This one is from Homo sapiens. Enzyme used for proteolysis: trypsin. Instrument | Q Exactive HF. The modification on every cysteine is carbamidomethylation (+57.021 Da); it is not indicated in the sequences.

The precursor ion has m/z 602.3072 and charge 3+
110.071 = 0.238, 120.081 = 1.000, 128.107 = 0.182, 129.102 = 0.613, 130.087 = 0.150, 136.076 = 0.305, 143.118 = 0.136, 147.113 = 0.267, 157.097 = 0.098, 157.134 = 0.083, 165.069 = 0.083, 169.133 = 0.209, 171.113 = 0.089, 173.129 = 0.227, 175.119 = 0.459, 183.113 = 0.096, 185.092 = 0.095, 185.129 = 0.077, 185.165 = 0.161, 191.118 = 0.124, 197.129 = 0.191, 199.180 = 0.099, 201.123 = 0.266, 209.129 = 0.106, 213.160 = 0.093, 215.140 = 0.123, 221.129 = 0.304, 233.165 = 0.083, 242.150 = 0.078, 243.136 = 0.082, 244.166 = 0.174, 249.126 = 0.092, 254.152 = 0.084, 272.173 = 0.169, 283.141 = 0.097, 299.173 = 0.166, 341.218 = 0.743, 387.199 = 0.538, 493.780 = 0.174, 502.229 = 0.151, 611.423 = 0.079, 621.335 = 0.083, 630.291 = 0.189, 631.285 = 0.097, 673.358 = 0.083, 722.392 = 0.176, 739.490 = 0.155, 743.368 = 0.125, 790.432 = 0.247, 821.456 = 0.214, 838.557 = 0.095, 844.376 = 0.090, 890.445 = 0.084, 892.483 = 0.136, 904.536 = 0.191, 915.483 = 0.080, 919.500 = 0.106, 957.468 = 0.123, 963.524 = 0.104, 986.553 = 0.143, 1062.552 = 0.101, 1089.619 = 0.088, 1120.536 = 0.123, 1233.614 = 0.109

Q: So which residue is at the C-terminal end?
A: The residue is arginine (R).

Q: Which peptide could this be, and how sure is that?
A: LSAGDKLTEFLQDPDR, 99%

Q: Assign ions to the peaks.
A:
y1: 175.119
y3: 387.199
y4: 502.229
y5: 630.291
y6: 743.368
y7: 890.445
y9: 1120.536
y10: 1233.614
b2: 201.123
b9: 915.483
b10: 1062.552
b2-H2O: 183.113
b3-H2O: 254.152
a2: 173.129
a3: 244.166
F immonium: 120.081

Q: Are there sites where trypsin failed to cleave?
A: 1 (after K6).

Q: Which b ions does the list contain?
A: b2, b9 and b10.

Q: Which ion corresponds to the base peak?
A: mz=120.081; ion=F immonium; description=the immonium ion of phenylalanine